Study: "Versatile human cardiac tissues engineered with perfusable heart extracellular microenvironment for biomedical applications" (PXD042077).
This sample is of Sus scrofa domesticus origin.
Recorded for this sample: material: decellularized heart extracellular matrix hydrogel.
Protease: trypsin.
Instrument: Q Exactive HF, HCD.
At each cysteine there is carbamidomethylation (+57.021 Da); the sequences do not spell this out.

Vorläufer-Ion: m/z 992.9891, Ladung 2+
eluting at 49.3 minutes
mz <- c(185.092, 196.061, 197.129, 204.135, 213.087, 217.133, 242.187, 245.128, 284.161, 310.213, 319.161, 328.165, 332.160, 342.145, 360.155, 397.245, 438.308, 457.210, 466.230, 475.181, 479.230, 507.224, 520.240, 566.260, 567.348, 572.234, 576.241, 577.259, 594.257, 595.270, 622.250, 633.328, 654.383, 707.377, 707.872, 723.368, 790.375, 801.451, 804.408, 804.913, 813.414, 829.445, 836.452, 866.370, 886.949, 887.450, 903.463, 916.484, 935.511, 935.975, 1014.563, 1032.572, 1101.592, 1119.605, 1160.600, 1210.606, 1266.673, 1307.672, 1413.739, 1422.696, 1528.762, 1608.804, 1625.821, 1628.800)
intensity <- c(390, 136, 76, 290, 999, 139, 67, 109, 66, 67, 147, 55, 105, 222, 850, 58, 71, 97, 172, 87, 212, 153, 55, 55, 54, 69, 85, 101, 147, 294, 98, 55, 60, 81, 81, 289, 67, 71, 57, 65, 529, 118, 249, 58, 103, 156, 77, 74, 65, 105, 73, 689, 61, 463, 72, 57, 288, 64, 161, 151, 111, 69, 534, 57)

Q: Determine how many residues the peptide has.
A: Length: 17 residues.

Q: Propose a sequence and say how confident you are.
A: DPFPDFFSPVLKEFDGK 99%

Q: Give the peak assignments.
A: a2 at 185.092, int. PV at 197.129, y2 at 204.135, b2 at 213.087, int. PF-CO at 217.133, int. LK at 242.187, int. PF at 245.128, int. SPV at 284.161, int. PVL at 310.213, y3 at 319.161, a3 at 332.160, b3-H2O at 342.145, b3 at 360.155, int. SPVL at 397.245, int. PVLK at 438.308, b4 at 457.210, y4 at 466.230, int. FFSP at 479.230, int. FPDF at 507.224, int. KEFD at 520.240, int. PVLKE at 567.348, b5 at 572.234, y5-H2O at 577.259, int. PDFFS at 594.257, y5 at 595.270, y12++ at 707.377, y12++ 13C at 707.872, y6 at 723.368, y14-H2O++ at 804.408, y14-H2O++ 13C at 804.913, y14++ at 813.414, y7 at 836.452, b7 at 866.370, y15++ at 886.949, y15++ 13C at 887.450, y8 at 935.511, y9-H2O at 1014.563, y9 at 1032.572, y10-H2O at 1101.592, y10 at 1119.605, y11 at 1266.673, y12 at 1413.739, y13 at 1528.762, y14-NH3 at 1608.804, y14 at 1625.821

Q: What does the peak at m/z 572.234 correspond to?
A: m/z 572.234: b5, the first 5 residues (DPFPD), charge 1+.